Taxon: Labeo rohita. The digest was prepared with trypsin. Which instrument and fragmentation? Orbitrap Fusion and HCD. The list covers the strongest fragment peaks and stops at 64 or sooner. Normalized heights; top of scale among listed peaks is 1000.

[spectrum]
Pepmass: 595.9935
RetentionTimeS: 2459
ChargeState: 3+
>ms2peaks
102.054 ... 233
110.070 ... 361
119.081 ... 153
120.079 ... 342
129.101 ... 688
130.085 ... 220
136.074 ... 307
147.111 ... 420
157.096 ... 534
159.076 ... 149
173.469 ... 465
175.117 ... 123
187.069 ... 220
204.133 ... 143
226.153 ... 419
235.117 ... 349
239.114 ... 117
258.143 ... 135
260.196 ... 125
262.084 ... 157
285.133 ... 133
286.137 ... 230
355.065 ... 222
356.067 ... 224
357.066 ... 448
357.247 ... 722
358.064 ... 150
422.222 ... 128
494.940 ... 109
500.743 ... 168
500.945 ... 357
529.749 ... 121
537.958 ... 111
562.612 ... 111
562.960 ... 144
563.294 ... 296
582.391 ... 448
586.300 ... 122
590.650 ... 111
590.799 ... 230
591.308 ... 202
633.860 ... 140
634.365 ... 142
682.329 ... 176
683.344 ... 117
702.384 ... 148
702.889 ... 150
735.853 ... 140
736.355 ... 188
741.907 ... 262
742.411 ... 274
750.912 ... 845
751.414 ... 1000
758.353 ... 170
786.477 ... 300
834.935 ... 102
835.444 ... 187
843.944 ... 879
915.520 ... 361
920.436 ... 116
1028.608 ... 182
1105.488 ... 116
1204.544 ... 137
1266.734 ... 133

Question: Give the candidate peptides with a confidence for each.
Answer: VGEPHTHLEGFPKPLK 99%

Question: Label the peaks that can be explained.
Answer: {"y13(2+) 13C": 751.414, "y15(2+)": 843.944, "y13(2+)": 750.912, "y3": 357.247, "a2": 129.101, "b2": 157.096, "y5": 582.391, "y1": 147.111, "internal PK": 226.153, "y8": 915.520, "imm(H)": 110.070, "y13(3+)": 500.945, "internal PH": 235.117, "imm(F)": 120.079, "y7": 786.477, "y13-17(2+)": 742.411, "y13-18(2+)": 741.907, "imm(E)": 102.054, "b3": 286.137, "y1-17": 130.085, "internal GE": 187.069, "y15-17(2+)": 835.444, "y9": 1028.608, "b7": 758.353, "b9(2+)": 500.743, "y12(2+) 13C": 702.889, "internal GE-28": 159.076, "y12(2+)": 702.384, "y11(2+) 13C": 634.365, "y11(2+)": 633.860, "a3": 258.143, "y2": 260.196, "internal HT": 239.114, "y15-18(2+)": 834.935}